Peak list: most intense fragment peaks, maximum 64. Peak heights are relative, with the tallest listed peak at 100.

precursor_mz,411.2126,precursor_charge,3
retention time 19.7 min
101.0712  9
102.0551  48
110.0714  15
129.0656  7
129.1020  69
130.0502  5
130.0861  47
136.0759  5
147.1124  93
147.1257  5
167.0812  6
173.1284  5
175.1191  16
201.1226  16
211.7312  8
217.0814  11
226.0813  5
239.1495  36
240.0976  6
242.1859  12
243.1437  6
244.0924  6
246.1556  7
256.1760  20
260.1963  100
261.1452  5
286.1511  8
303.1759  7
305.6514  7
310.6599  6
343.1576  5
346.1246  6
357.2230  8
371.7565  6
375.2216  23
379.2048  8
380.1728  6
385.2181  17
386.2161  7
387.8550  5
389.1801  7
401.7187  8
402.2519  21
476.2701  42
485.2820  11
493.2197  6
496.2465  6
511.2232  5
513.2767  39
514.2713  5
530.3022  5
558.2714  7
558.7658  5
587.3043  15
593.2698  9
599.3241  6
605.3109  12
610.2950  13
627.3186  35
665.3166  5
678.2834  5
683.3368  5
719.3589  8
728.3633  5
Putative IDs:
* VREQNETDIK | 99%
PTMs: none | Elemental formula: C50H86N16O20 | Theoretical neutral mass: 1230.6204 Da | Bond coverage: 8 of 9 | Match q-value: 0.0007 | Measured neutral mass: 1230.616 Da | Order taken from the database: V1-R2
Peak annotations:
101.0712  9 imm Q
102.0551  48 imm E
110.0714  15 ?
129.0656  7 ?
129.1020  69 y1-H2O
130.0502  5 ?
130.0861  47 y1-NH3
136.0759  5 ?
147.1124  93 y1
147.1257  5 ?
167.0812  6 ?
173.1284  5 ?
175.1191  16 ?
201.1226  16 ?
211.7312  8 ?
217.0814  11 int TD
226.0813  5 int NE-H2O
239.1495  36 b2-NH3
240.0976  6 ?
242.1859  12 y2-H2O
243.1437  6 ?
244.0924  6 int NE
246.1556  7 ?
256.1760  20 b2
260.1963  100 y2
261.1452  5 ?
286.1511  8 int RE
303.1759  7 ?
305.6514  7 b5-NH3 2+
310.6599  6 ?
343.1576  5 ?
346.1246  6 int ETD
357.2230  8 a3
371.7565  6 ?
375.2216  23 y3
379.2048  8 ?
380.1728  6 ?
385.2181  17 b3
386.2161  7 b3 iso1
387.8550  5 ?
389.1801  7 ?
401.7187  8 ?
402.2519  21 ?
476.2701  42 y4
485.2820  11 a4
493.2197  6 ?
496.2465  6 b4-NH3
511.2232  5 ?
513.2767  39 b4
514.2713  5 b4 iso1
530.3022  5 ?
558.2714  7 y9-NH3 2+
558.7658  5 y9-NH3 2+ iso1
587.3043  15 y5-H2O
593.2698  9 ?
599.3241  6 a5
605.3109  12 y5
610.2950  13 b5-NH3
627.3186  35 b5
665.3166  5 ?
678.2834  5 ?
683.3368  5 ?
719.3589  8 y6
728.3633  5 ?

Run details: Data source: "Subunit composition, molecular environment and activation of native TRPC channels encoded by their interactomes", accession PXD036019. The study covers Mus musculus and Rattus norvegicus. Sample details: material: brain plasma membrane-enriched fraction; genotype: TRPC1 knockout; treatment: affinity purification with anti-TRPC1 antibodies (1A+1B); extract: solubilised in ComplexioLyte CL-91. Digestion enzyme: trypsin.